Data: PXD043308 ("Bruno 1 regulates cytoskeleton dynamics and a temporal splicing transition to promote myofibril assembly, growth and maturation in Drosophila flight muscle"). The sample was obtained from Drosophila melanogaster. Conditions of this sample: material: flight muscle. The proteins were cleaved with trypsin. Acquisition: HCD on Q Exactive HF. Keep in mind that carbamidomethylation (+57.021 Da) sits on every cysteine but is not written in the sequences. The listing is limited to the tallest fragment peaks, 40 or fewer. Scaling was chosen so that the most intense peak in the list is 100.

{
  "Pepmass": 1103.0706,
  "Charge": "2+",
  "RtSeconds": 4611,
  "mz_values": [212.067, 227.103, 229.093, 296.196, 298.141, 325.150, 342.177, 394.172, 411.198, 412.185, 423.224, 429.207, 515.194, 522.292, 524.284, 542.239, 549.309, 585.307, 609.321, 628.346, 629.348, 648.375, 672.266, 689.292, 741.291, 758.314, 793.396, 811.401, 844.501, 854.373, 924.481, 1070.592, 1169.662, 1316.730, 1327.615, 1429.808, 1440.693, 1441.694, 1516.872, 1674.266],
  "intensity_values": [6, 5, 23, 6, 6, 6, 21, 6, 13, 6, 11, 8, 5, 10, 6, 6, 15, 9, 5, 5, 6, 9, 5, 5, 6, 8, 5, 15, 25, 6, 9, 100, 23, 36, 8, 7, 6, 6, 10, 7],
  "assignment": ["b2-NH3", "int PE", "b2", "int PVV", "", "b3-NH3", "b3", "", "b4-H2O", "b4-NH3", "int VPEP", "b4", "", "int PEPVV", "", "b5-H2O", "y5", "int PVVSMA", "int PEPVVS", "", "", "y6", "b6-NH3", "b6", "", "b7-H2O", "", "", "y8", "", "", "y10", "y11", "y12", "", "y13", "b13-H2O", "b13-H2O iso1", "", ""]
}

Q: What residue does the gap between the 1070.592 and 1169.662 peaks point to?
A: Peak-to-peak difference 99.070; matches valine (V), residue mass 99.068.

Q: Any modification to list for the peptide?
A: Modifications to report: none.

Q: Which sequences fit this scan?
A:
- NNLSMESIFVPEPVVSMAIK 0.99

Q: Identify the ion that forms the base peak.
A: That's y10 at m/z 1070.592, in other words the last 10 residues (PEPVVSMAIK), charge 1+.